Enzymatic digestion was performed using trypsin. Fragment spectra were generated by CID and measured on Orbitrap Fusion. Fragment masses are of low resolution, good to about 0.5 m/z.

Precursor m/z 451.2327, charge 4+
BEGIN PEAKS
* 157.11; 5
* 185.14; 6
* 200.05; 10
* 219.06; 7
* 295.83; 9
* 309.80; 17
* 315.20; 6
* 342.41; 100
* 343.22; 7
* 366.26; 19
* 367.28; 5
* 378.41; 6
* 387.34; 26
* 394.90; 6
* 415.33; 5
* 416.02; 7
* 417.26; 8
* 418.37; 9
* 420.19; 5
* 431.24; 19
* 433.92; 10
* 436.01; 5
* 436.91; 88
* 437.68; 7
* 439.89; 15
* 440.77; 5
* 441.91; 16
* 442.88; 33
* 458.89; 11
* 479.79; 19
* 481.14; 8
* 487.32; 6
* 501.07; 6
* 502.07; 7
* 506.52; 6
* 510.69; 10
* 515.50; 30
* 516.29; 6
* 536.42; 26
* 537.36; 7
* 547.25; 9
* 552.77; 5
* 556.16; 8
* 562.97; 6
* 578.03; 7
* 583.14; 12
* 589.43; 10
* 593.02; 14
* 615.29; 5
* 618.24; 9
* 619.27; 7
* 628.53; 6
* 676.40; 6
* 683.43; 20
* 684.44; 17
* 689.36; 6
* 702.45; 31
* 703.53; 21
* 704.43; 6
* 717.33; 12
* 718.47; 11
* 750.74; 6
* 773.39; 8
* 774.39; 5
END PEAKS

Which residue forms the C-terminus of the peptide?
K (lysine).

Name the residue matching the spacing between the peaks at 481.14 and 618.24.
The observed gap, 137.10, agrees with the residue mass of histidine (H), 137.06.

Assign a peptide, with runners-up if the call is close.
* HLDDHLGQLPEEDRK (very strong)

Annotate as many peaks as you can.
418.37	y3
547.25	y4
676.40	y5
773.39	y6
387.34	y6^2+
536.42	y9^2+
593.02	y10^2+
479.79	y12^3+
481.14	b4
618.24	b5
309.80	b5^2+
394.90	b7^2+
458.89	b8^2+
515.50	b9^2+
628.53	b11^2+
366.26	b3 or b6^2+
774.39	y6 iso1

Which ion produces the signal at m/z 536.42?
That peak, m/z 536.42, is y9^2+: the last 9 residues (GQLPEEDRK), charge 2+.

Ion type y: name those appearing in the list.
y3, y4, y5, y6, y9, y10 and y12.

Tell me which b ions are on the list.
b4, b5, b7, b8, b9 and b11.